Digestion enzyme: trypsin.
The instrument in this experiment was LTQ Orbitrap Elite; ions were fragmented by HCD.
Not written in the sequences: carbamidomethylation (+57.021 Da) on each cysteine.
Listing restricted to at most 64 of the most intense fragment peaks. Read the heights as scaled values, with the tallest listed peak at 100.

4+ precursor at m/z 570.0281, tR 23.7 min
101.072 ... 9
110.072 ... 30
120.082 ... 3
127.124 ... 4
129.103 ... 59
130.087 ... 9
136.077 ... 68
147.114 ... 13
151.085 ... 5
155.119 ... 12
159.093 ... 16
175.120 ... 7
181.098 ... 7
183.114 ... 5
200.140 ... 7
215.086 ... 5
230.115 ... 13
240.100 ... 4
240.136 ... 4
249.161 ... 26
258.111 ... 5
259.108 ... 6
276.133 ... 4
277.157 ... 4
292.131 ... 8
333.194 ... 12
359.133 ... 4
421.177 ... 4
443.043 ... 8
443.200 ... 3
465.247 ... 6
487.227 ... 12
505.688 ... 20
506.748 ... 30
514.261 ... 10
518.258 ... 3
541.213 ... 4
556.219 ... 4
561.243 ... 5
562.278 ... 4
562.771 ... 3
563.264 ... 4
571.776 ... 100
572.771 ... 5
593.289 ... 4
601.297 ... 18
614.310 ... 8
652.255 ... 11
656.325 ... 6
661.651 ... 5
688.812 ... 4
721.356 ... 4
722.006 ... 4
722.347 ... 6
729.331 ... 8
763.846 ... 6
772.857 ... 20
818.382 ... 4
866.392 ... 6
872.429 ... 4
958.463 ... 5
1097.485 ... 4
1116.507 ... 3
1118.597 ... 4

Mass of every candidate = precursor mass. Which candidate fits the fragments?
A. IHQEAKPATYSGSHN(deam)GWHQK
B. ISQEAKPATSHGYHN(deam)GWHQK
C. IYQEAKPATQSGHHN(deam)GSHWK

Answer: C
Matching the b and y ions to the spectrum gives 2 for A, 2 for B and 10 for C.

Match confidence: firm
Labelled peaks: 101.072 -> immonium Q, 110.072 -> immonium H, 129.103 -> y1-H2O, 130.087 -> y1-NH3, 136.077 -> immonium Y, 147.114 -> y1, 159.093 -> immonium W, 249.161 -> a2, 277.157 -> b2, 333.194 -> y2, 421.177 -> internal YQE, 614.310 -> y5, 688.812 -> y12^2+, 722.006 -> y19^3+, 722.347 -> y19^3+ isotope, 729.331 -> y6, 763.846 -> y14-H2O^2+, 772.857 -> y14^2+, 866.392 -> y7, 872.429 -> y16^2+